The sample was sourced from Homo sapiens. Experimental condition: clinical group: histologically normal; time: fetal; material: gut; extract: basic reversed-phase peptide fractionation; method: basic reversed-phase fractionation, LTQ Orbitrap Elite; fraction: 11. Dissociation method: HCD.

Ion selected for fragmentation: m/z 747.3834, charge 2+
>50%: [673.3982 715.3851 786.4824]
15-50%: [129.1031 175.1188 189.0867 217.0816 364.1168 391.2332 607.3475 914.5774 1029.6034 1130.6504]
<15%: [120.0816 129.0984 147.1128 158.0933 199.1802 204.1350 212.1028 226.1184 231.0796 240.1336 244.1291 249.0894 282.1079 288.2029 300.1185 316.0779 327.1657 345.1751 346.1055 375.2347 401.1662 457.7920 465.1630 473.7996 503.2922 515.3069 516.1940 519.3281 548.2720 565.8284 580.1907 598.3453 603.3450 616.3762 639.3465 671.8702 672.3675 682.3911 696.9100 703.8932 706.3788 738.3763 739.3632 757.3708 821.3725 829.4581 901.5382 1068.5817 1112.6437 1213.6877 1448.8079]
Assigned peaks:
- y1 +R, 175.1188
- y2 +L, 288.2029
- y3 +S, 375.2347
- y4 +Q, 503.2922
- y5 +L, 616.3762
- y6 +G, 673.3982
- y7 +L, 786.4824
- y8 +K, 914.5774
- y8(2+), 457.7920
- y9 +D, 1029.6034
- y9(2+), 515.3069
- y10 +T, 1130.6504
- y10(2+), 565.8284
- y11(2+) +M[Oxidation], 639.3465
- b2 +SE, 217.0816
- b3 +M[Oxidation], 364.1168
- b4 +T, 465.1630
- b5 +D, 580.1907
- b7 +KL, 821.3725
- y1-NH3, 158.0933
- y10-H2O, 1112.6437
- y11-CH4SO, 1213.6877
- y11-CH4SO(2+), 607.3475
- b3-CH4SO, 300.1185
- b3-H2O, 346.1055
- b4-CH4SO, 401.1662
- b5-CH4SO, 516.1940
- b7-CH4SO, 757.3708
- a2, 189.0867
- p-CH4SO(2+), 715.3851
- p-H2O(2+), 738.3763
- int M[Oxidation]T-H2O, 231.0796
- int DK, 244.1291
- int M[Oxidation]T, 249.0894
- int TDK-H2O, 327.1657
- int TDK, 345.1751
Suggested sequence: SEM[Oxidation]TDKLGLQSLR, 0.99
Mods: oxidation on M3; Molecular formula: C61H108N18O23S; Monoisotopic mass: 1492.7555 Da; Source protein: ADP-ribosylation factor 4 (ARF4, P18085); Position in protein: 137-149